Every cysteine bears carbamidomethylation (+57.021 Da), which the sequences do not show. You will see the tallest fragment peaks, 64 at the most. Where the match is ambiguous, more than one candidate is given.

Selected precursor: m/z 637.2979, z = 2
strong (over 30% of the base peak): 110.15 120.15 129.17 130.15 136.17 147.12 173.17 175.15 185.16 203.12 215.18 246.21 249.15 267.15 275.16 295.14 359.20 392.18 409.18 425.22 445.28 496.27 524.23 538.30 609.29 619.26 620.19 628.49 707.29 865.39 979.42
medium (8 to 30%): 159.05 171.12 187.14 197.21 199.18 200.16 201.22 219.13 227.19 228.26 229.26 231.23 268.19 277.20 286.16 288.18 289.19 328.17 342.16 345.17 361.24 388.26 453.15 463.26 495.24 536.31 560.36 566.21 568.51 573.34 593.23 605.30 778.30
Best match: M[Oxidation]FNSAFDGLGAK
P(correct): 99%
Other possibilities: none
Modifications: oxidation on M1; Elemental formula: C56H84N14O18S; Calculated monoisotopic mass: 1272.5809 Da; Error: +0.3 ppm; Bonds covered: 9 of 11
Ion assignments: 147.12 y1; 201.22 y2-NH3; 267.15 a2; 275.16 y3; 277.20 b2-H2O; 295.14 b2; 388.26 y4; 392.18 b3-NH3; 409.18 b3; 445.28 y5; 496.27 b4; 560.36 y6; 628.49 prec-H2O^2; 707.29 y7; 778.30 y8; 865.39 y9; 979.42 y10

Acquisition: The sample under study is from Salmonella phage SPN3US. Sample conditions: material: cells; medium: M9CA medium with glucose. Digestion protease: trypsin. Instrument for these spectra: Orbitrap Fusion Lumos. Expect fragment mass errors of up to 0.5 m/z.